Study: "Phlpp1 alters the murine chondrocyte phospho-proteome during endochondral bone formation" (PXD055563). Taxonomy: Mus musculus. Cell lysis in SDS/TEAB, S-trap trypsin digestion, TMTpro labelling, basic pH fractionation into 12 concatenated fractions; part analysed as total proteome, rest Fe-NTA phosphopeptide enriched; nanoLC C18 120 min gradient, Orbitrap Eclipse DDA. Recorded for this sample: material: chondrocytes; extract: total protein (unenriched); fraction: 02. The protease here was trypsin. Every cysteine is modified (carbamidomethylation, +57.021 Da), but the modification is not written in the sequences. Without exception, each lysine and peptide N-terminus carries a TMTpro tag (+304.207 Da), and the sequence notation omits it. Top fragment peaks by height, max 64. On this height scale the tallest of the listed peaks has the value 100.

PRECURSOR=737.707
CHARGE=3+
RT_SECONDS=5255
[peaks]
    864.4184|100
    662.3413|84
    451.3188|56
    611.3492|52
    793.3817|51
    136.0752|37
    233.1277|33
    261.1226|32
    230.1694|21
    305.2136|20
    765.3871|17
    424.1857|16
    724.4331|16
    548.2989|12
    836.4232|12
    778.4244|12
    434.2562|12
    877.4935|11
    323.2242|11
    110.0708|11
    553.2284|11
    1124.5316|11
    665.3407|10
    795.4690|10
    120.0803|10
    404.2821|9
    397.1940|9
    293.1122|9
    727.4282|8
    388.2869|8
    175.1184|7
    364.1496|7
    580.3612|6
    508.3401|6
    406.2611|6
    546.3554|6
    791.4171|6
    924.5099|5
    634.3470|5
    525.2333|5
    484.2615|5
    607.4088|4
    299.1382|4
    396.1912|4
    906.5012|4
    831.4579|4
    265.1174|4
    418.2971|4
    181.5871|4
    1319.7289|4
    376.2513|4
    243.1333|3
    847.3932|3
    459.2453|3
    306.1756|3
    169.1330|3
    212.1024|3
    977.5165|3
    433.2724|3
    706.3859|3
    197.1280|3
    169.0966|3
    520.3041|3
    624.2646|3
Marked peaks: 451.32 is y1 +K, 611.35 is y2 +C, 306.18 is y2++, 724.43 is y3 +L, 795.47 is y4 +A, 924.51 is y5 +E, 434.26 is b1 +E, 548.30 is b2 +N, 662.34 is b3 +N, 793.38 is b4 +M, 864.42 is b5 +A, 1124.53 is b7 +PY, 906.50 is y5-H2O, 665.34 is y8-H2O++, 847.39 is b5-NH3, 406.26 is a1, 520.30 is a2, 634.35 is a3, 765.39 is a4, 836.42 is a5, 169.10 is int(AP), 233.13 is int(PY-CO), 261.12 is int(PY), 265.12 is int(YE-CO), 293.11 is int(YE), 364.15 is int(YEA), 424.19 is int(PYY), 553.23 is int(PYYE), 624.26 is int(PYYEA), 136.08 is immonium Y, 305.21 is tag ion
Plausible peptides:
1. ENNMAPYYEALCK (almost certain, 99%)
Modified residues: only the fixed ones; Calculated mass: 2210.0997 Da; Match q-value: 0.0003; Neutral mass: 2210.099 Da; Order taken from the database: P6-Y7